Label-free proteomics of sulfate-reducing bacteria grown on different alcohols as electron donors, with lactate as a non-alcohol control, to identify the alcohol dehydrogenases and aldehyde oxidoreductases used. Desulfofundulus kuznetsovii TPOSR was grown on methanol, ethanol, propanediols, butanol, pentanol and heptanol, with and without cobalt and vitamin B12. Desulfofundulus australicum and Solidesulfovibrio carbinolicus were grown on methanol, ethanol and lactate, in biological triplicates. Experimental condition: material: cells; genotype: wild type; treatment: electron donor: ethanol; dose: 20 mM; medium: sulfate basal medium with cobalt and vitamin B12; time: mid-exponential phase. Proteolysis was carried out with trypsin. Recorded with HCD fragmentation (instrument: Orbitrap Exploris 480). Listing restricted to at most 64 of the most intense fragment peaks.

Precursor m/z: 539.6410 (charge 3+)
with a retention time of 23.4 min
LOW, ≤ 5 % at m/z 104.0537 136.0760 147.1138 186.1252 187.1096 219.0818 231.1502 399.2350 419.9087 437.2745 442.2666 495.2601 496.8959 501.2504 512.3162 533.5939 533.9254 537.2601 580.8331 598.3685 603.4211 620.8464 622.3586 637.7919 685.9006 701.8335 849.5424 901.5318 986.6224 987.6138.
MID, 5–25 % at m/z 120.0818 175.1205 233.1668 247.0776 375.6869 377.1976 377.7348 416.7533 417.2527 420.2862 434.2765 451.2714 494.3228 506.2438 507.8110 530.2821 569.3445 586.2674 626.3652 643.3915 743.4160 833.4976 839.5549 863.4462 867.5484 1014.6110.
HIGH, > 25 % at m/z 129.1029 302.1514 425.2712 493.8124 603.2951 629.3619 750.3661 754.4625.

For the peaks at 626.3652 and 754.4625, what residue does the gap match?
The gap is 128.0973, which matches lysine (K), residue mass 128.0950.

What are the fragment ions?
* 175.1205 = y1 +R
* 377.1976 = y3 +AM
* 506.2438 = y4 +E
* 603.2951 = y5 +P
* 302.1514 = y5 2+
* 750.3661 = y6 +F
* 375.6869 = y6 2+
* 863.4462 = y7 +L
* 399.2350 = b3 +LRE
* 512.3162 = b4 +L
* 569.3445 = b5 +G
* 626.3652 = b6 +G
* 754.4625 = b7 +K
* 377.7348 = b7 2+
* 867.5484 = b8 +L
* 434.2765 = b8 2+
* 1014.6110 = b9 +F
* 507.8110 = b9 2+
* 586.2674 = y5-NH3
* 743.4160 = y13-H2O 2+
* 849.5424 = b8-H2O
* 425.2712 = b8-H2O 2+
* 598.3685 = a6
* 839.5549 = a8
* 986.6224 = a9
* 186.1252 = internal-GK
* 104.0537 = M immonium
* 120.0818 = F immonium

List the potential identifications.
LRELGGKLFPEAMR (prob. 99%)

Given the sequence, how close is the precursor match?
The expected m/z is 539.6362, making the error +8.9 ppm.

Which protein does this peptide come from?
AMP-binding protein (C3Y92_09035, A0A4P6HJQ8, Solidesulfovibrio carbinolicus), residues 538 to 551.

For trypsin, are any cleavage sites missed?
After R2 and K7; 2 in total.

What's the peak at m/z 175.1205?
m/z 175.1205, ion y1, the last residue (R), charge 1+.